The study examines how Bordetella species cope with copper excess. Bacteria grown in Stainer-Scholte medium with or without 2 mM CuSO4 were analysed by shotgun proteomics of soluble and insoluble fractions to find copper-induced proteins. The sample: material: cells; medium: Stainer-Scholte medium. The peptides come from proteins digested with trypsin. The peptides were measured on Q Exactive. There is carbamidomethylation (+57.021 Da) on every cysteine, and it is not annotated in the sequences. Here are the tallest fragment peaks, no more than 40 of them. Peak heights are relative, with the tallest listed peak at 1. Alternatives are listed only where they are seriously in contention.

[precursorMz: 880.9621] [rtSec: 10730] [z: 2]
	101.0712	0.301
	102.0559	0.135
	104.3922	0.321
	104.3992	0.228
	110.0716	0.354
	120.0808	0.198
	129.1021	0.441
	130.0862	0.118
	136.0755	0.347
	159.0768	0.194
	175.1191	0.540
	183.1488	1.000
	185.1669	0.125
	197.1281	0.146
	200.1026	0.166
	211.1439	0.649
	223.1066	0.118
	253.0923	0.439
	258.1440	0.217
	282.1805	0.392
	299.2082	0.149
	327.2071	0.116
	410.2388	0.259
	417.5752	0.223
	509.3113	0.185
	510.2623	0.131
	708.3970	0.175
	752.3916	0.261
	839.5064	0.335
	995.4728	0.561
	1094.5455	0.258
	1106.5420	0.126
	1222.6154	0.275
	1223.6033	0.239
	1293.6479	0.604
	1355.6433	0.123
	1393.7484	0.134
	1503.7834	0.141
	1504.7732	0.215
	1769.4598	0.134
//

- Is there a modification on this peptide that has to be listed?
  Nope.

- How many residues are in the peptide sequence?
  Residues: 17.

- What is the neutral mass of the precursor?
  That works out to 1759.910 Da: (m/z − 1.00728) × 2.

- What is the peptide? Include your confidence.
  TGVPLAQVDGDVVTAYR
P(correct): 99%
Next best: none found

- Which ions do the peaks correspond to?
  imm Q = 101.07, imm Y = 136.08, b2 = 159.08, y1 = 175.12, b3 = 258.14, internal PLA = 282.18, internal PLAQ = 410.24, y4 = 510.26, y6 = 708.40, y14 2+ = 752.39, y9 = 995.47, y10 = 1094.55, y11 = 1222.62, y12 = 1293.65, y14 = 1503.78